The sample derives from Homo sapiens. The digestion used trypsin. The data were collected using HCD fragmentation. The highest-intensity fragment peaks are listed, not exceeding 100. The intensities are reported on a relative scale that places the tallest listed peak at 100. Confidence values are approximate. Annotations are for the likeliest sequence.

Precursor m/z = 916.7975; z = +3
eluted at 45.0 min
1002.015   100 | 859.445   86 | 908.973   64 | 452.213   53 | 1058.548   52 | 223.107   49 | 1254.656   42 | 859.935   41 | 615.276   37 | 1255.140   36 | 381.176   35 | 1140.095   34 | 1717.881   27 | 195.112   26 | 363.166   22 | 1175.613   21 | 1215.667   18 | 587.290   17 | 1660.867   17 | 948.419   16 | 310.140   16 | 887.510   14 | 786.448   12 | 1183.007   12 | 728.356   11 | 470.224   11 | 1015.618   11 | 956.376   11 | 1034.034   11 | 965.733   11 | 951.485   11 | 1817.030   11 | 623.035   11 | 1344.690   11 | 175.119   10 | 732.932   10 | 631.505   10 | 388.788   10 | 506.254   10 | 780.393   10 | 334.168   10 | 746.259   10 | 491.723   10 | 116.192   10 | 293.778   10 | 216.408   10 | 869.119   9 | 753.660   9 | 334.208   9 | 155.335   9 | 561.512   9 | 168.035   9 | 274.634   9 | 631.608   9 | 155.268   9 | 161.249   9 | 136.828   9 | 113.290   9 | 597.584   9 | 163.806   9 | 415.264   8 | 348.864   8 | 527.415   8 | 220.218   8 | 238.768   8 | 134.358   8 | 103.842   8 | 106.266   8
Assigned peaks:
175.119 y1 +R
786.448 y7
887.510 y8 +T
1215.667 y11 +AEK
1344.690 y12 +E
780.393 y15^2+ +GAS
1660.867 y16 +T
1717.881 y17 +G
859.445 y17^2+
908.973 y18^2+ +V
1002.015 y19^2+ +W
1058.548 y20^2+ +L
1140.095 y21^2+ +Y
1175.613 y22^2+ +A
1254.656 y24^2+ +SA
869.119 y25^3+ +P
470.224 b5
223.107 b2-18
310.140 b3-18
381.176 b4-18
452.213 b5-18
615.276 b6-18
728.356 b7-18
Best hit: (+42.01)-TPSAAYLWVGTGASEAEKTGAQELLR
Confidence: 99%
Mods: acetylation on the N-terminus
Calculated monoisotopic mass: 2747.3766 Da
Precursor mass error: -2.2 ppm
Share of listed intensity explained: 58%
Backbone bonds with an ion: 15 of 25
Protein match: Gelsolin (GSN, P06396)
Position in protein: 598-623
Organism: Homo sapiens
Precursor neutral mass: 2747.371 Da
Order not fixed by the main ion series: S3-A4, G12-S14, A16-K18, G20-L25